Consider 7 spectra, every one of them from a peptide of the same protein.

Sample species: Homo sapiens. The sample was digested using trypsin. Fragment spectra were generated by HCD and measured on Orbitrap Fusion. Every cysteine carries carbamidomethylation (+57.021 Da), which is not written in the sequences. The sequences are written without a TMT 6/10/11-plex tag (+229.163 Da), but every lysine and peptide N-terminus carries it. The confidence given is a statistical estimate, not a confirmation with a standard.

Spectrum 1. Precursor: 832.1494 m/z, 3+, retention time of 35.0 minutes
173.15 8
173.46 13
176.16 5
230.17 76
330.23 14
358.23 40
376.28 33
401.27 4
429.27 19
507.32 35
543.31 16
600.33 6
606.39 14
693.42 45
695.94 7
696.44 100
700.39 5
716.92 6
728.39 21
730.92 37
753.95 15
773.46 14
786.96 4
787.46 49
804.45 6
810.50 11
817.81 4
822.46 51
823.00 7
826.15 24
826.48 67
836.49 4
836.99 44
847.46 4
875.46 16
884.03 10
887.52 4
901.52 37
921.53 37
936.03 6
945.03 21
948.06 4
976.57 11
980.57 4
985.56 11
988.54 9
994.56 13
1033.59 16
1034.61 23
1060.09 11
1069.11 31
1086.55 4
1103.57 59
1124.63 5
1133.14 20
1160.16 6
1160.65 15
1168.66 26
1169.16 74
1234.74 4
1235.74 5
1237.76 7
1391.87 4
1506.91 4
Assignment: QANGQFIDKLVESVMK [99%]
Matched peaks: y1 = 376.28; y2 = 507.32; y3 = 606.39; y4 = 693.42; y5 = 822.46; y6 = 921.53; y7 = 1034.61; y8 = 1391.87; y8²⁺ = 696.44; y9 = 1506.91; y9²⁺ = 753.95; y10²⁺ = 810.50; y11²⁺ = 884.03; y12²⁺ = 948.06; y13²⁺ = 976.57; y14²⁺ = 1033.59; y15²⁺ = 1069.11; b1 = 358.23; b2 = 429.27; b3 = 543.31; b4 = 600.33; b5 = 728.39; b6 = 875.46; b7 = 988.54; b8 = 1103.57; b9²⁺ = 730.92; b10²⁺ = 787.46; b11²⁺ = 836.99; b12²⁺ = 901.52; b13²⁺ = 945.03; b14²⁺ = 994.56; b15²⁺ = 1060.09; y5-H2O = 804.45; b8-NH3 = 1086.55; b13-H2O²⁺ = 936.03; b14-H2O²⁺ = 985.56; a1 = 330.23; a2 = 401.27; a5 = 700.39; a6 = 847.46; p-H2O³⁺ = 826.15; p-NH3³⁺ = 826.48; whole tag = 230.17

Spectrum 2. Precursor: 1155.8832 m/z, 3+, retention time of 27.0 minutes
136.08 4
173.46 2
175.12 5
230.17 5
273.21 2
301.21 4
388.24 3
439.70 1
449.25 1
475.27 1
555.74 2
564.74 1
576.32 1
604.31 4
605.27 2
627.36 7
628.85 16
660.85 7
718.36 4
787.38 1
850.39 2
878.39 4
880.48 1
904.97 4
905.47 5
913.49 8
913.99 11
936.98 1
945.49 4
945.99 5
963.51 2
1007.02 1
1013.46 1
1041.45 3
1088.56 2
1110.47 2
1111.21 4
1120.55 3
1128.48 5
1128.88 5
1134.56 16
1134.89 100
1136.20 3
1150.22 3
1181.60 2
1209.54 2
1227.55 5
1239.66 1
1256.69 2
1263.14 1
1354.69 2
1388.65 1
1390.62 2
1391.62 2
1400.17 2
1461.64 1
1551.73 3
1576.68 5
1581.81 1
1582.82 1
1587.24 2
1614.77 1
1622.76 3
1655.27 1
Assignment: ASSENCYSVYADQVNIDYLM[Oxidation]NRPQNLR [99%]
Matched peaks: y1 = 175.12; y5 = 627.36; y7²⁺ = 449.25; y10²⁺ = 660.85; y15²⁺ = 945.49; b1 = 301.21; b2 = 388.24; b3 = 475.27; b4 = 604.31; b5 = 718.36; b6 = 878.39; b7 = 1041.45; b8 = 1128.48; b9 = 1227.55; b10 = 1390.62; b11 = 1461.64; b12 = 1576.68; y7-NH3 = 880.48; y10-CH4SO = 1256.69; y10-CH4SO²⁺ = 628.85; y15-CH4SO²⁺ = 913.49; y15-NH3²⁺ = 936.98; b8-H2O = 1110.47; b9-H2O = 1209.54; a1 = 273.21; a4 = 576.32; a6 = 850.39; a7 = 1013.46; p-CH4SO³⁺ = 1134.56; p-NH3³⁺ = 1150.22; Imm-Y = 136.08; whole tag = 230.17; y15-CH4SO²⁺ M+1 = 913.99; y15²⁺ M+1 = 945.99; b10 M+1 = 1391.62

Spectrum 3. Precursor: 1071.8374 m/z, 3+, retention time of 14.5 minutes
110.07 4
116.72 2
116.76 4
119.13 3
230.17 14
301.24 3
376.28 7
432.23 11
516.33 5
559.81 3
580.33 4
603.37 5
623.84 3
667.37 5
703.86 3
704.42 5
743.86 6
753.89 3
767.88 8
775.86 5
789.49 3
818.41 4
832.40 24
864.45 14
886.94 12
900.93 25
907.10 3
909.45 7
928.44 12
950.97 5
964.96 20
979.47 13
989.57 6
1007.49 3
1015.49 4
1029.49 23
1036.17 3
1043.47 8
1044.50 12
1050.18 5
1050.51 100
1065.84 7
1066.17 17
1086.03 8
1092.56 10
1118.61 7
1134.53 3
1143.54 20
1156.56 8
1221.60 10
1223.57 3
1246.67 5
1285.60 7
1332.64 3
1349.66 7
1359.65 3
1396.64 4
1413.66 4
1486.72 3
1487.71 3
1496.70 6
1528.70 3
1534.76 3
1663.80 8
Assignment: SDKAEEQCQEHQELDCTSGM[Oxidation]K [99%]
Matched peaks: y1 = 376.28; y3 = 580.33; y4 = 667.37; y6 = 928.44; y7 = 1043.47; y8 = 1156.56; y9 = 1285.60; y10 = 1413.66; y11²⁺ = 775.86; b2 = 432.23; b3 = 789.49; b5 = 989.57; b6 = 1118.61; b6²⁺ = 559.81; b7 = 1246.67; b7²⁺ = 623.84; b8²⁺ = 703.86; b9 = 1534.76; b9²⁺ = 767.88; b10 = 1663.80; b10²⁺ = 832.40; b11²⁺ = 900.93; b12²⁺ = 964.96; b13²⁺ = 1029.49; b14²⁺ = 1086.03; b15²⁺ = 1143.54; y3-CH4SO = 516.33; y4-CH4SO = 603.37; y5-CH4SO = 704.42; y6-CH4SO = 864.45; y7-CH4SO = 979.47; y8-CH4SO = 1092.56; y9-CH4SO = 1221.60; y10-CH4SO = 1349.66; y10-NH3 = 1396.64; y11-CH4SO = 1486.72; y11-CH4SO²⁺ = 743.86; b15-H2O²⁺ = 1134.53; p-CH4SO³⁺ = 1050.51; p-H2O³⁺ = 1065.84; p-NH3³⁺ = 1066.17; Imm-H = 110.07; whole tag = 230.17; y11-CH4SO M+1 = 1487.71

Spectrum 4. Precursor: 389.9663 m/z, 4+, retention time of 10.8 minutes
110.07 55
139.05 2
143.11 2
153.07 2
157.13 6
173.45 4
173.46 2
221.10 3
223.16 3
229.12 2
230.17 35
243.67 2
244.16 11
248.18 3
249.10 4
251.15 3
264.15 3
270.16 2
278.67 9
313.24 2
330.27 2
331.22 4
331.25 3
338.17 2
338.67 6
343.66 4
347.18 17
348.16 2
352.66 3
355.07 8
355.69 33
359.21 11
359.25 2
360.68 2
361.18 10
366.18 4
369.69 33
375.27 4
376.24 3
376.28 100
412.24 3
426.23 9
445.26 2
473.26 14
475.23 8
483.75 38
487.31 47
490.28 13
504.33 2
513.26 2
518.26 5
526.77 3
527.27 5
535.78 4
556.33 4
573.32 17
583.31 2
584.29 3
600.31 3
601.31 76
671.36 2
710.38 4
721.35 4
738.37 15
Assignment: ENQHLDSQK [99%]
Matched peaks: y1 = 376.28; y2 = 504.33; b1 = 359.21; b2 = 473.26; b3 = 601.31; b4 = 738.37; b4²⁺ = 369.69; b5²⁺ = 426.23; b6²⁺ = 483.75; b7²⁺ = 527.27; y1-NH3 = 359.25; y2-NH3 = 487.31; y2-NH3²⁺ = 244.16; b3-H2O = 583.31; b3-NH3 = 584.29; b4-NH3 = 721.35; b4-H2O²⁺ = 360.68; b4-NH3²⁺ = 361.18; b6-NH3²⁺ = 475.23; b7-H2O²⁺ = 518.26; a1 = 331.22; a2 = 445.26; a3 = 573.32; a4 = 710.38; int HL-CO = 223.16; int LD = 229.12; int HL = 251.15; int HLD = 366.18; Imm-H = 110.07; whole tag = 230.17

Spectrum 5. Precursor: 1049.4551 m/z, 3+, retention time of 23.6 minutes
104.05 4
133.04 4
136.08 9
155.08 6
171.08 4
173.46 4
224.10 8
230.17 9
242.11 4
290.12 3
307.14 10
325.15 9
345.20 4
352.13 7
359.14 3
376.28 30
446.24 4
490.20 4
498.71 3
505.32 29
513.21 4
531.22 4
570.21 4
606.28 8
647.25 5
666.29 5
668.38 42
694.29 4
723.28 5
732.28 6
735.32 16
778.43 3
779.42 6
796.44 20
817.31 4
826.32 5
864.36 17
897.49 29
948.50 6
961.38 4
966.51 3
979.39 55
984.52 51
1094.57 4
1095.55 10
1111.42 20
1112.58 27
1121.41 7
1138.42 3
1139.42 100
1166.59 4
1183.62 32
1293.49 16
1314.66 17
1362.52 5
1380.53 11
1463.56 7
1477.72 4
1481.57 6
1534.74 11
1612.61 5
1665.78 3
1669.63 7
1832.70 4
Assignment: DTCEEDCPGSTMGYMAQSTQYEK [99%]
Matched peaks: y1 = 376.28; y2 = 505.32; y3 = 668.38; y4 = 796.44; y5 = 897.49; y6 = 984.52; y7 = 1112.58; y8 = 1183.62; y9 = 1314.66; y10 = 1477.72; y11 = 1534.74; y12 = 1665.78; b1 = 345.20; b2 = 446.24; b3 = 606.28; b4 = 735.32; b5 = 864.36; b6 = 979.39; b7 = 1139.42; b9 = 1293.49; b10 = 1380.53; b11 = 1481.57; b12 = 1612.61; b13 = 1669.63; b14 = 1832.70; y4-H2O = 778.43; y4-NH3 = 779.42; y6-H2O = 966.51; y7-H2O = 1094.57; y7-NH3 = 1095.55; y8-NH3 = 1166.59; b6-H2O = 961.38; b7-H2O = 1121.41; b10-H2O = 1362.52; b11-H2O = 1463.56; a7 = 1111.42; int PG = 155.08; int PGS-H2O = 224.10; int PGS = 242.11; int TMG = 290.12; int MGY = 352.13; int PGSTMG = 531.22; Imm-M = 104.05; Imm-C(cam) = 133.04; Imm-Y = 136.08; whole tag = 230.17

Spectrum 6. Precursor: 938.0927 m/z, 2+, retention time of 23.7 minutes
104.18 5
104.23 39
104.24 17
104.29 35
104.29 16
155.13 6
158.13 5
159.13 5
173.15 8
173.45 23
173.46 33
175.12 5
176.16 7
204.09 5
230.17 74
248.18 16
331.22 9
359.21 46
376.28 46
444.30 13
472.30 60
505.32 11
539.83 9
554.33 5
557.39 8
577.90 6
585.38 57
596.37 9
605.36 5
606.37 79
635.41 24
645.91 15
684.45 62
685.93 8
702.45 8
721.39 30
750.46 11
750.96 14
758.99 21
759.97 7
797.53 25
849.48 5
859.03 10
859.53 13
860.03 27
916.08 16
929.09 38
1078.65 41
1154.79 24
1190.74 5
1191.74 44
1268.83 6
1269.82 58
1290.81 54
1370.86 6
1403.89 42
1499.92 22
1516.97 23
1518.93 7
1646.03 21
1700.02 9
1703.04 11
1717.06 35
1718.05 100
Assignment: EIIVIKDTEK [99%]
Matched peaks: y1 = 376.28; y2 = 505.32; y3 = 606.37; y4 = 721.39; y5 = 1078.65; y5²⁺ = 539.83; y6 = 1191.74; y6²⁺ = 596.37; y7 = 1290.81; y7²⁺ = 645.91; y8 = 1403.89; y8²⁺ = 702.45; y9 = 1516.97; y9²⁺ = 758.99; b1 = 359.21; b2 = 472.30; b3 = 585.38; b4 = 684.45; b5 = 797.53; b6 = 1154.79; b6²⁺ = 577.90; b7 = 1269.82; b7²⁺ = 635.41; b8 = 1370.86; b8²⁺ = 685.93; b9 = 1499.92; b9²⁺ = 750.46; a1 = 331.22; a2 = 444.30; a3 = 557.39; p-H2O²⁺ = 929.09; whole tag = 230.17; b9²⁺ M+1 = 750.96

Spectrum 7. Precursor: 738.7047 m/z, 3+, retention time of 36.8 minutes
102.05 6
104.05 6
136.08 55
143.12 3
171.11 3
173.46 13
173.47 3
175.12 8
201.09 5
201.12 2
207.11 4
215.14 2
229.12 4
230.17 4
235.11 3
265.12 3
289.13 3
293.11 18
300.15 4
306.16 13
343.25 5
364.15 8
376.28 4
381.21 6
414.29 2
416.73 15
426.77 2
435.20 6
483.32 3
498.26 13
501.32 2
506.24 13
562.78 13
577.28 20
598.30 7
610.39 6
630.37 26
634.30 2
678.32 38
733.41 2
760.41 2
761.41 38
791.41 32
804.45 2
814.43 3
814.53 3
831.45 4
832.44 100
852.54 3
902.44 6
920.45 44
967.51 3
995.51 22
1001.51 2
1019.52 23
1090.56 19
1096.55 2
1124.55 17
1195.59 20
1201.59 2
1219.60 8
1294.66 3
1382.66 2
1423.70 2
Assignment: IASEMAYEAVELTAAEMR [99%]
Matched peaks: y1 = 175.12; y2 = 306.16; y3 = 435.20; y4 = 506.24; y5 = 577.28; y6 = 678.32; y7 = 791.41; y8 = 920.45; y9 = 1019.52; y10 = 1090.56; y11 = 1219.60; y12 = 1382.66; b1 = 343.25; b2 = 414.29; b3 = 501.32; b4 = 630.37; b5 = 761.41; b6 = 832.44; b7 = 995.51; b8 = 1124.55; b9 = 1195.59; b10 = 1294.66; b11 = 1423.70; y2-NH3 = 289.13; y8-H2O = 902.44; y9-H2O = 1001.51; y11-H2O = 1201.59; b3-H2O = 483.32; b6-H2O = 814.43; a5 = 733.41; a6 = 804.45; a7 = 967.51; a8 = 1096.55; int AV-CO = 143.12; int AV = 171.11; int EA = 201.09; int VE-CO = 201.12; int AY-CO = 207.11; int LT = 215.14; int VE = 229.12; int AY = 235.11; int YE-CO = 265.12; int YE = 293.11; int EAV = 300.15; int AYE = 364.15; Imm-E = 102.05; Imm-M = 104.05; Imm-Y = 136.08; whole tag = 230.17

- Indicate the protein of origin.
  A-kinase anchor protein 4 (AKAP4, Q5JQC9).

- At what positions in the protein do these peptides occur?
  EIIVIKDTEK (78-87), ASSENCYSVYADQVNIDYLMNRPQNLR (150-176), IASEMAYEAVELTAAEMR (270-287), DTCEEDCPGSTMGYMAQSTQYEK (564-586), ENQHLDSQK (615-623), SDKAEEQCQEHQELDCTSGMK (670-690), QANGQFIDKLVESVMK (691-706).

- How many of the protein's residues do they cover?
  Coverage = 124/854 residues = 15%.